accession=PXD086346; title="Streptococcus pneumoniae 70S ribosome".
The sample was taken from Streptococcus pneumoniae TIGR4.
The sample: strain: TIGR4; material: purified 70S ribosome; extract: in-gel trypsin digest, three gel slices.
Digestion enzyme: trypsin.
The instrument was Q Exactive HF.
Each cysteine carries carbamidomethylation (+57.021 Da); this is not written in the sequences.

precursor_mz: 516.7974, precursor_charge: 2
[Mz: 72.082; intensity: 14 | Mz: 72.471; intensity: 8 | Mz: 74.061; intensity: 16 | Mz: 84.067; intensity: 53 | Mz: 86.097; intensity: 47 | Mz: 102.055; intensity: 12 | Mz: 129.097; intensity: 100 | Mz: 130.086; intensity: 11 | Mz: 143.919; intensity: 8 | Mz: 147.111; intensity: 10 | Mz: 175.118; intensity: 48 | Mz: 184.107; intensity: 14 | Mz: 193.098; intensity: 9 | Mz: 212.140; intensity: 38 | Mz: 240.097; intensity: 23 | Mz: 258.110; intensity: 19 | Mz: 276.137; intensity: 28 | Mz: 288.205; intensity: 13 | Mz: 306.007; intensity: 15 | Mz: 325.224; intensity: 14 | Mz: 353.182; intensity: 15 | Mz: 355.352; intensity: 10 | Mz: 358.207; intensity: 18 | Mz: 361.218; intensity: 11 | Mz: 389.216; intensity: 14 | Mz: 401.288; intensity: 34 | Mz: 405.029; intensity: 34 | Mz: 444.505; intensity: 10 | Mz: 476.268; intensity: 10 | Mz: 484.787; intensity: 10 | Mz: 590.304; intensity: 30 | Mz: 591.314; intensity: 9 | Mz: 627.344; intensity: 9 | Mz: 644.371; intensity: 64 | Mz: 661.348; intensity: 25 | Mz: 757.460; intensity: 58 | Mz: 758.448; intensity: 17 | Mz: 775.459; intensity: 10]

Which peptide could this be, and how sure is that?
M(ox)KIQDLLR 99%

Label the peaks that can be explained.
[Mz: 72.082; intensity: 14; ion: unassigned | Mz: 72.471; intensity: 8; ion: unassigned | Mz: 74.061; intensity: 16; ion: unassigned | Mz: 84.067; intensity: 53; ion: unassigned | Mz: 86.097; intensity: 47; ion: L/I immonium | Mz: 102.055; intensity: 12; ion: unassigned | Mz: 129.097; intensity: 100; ion: unassigned | Mz: 130.086; intensity: 11; ion: unassigned | Mz: 143.919; intensity: 8; ion: unassigned | Mz: 147.111; intensity: 10; ion: unassigned | Mz: 175.118; intensity: 48; ion: y(1) | Mz: 184.107; intensity: 14; ion: unassigned | Mz: 193.098; intensity: 9; ion: unassigned | Mz: 212.140; intensity: 38; ion: b(2)-CH4SO | Mz: 240.097; intensity: 23; ion: unassigned | Mz: 258.110; intensity: 19; ion: unassigned | Mz: 276.137; intensity: 28; ion: b(2) | Mz: 288.205; intensity: 13; ion: y(2) | Mz: 306.007; intensity: 15; ion: unassigned | Mz: 325.224; intensity: 14; ion: b(3)-CH4SO | Mz: 353.182; intensity: 15; ion: unassigned | Mz: 355.352; intensity: 10; ion: unassigned | Mz: 358.207; intensity: 18; ion: unassigned | Mz: 361.218; intensity: 11; ion: unassigned | Mz: 389.216; intensity: 14; ion: b(3) | Mz: 401.288; intensity: 34; ion: y(3) | Mz: 405.029; intensity: 34; ion: unassigned | Mz: 444.505; intensity: 10; ion: unassigned | Mz: 476.268; intensity: 10; ion: unassigned | Mz: 484.787; intensity: 10; ion: unassigned | Mz: 590.304; intensity: 30; ion: unassigned | Mz: 591.314; intensity: 9; ion: unassigned | Mz: 627.344; intensity: 9; ion: y(5)-NH3 | Mz: 644.371; intensity: 64; ion: y(5) | Mz: 661.348; intensity: 25; ion: unassigned | Mz: 757.460; intensity: 58; ion: y(6) | Mz: 758.448; intensity: 17; ion: unassigned | Mz: 775.459; intensity: 10; ion: unassigned]

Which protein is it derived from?
PTS system, fructose specific IIABC components (SP_0877, A0A0H2UPH7), residues 1 to 8.

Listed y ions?
y1, y2, y3, y5 and y6.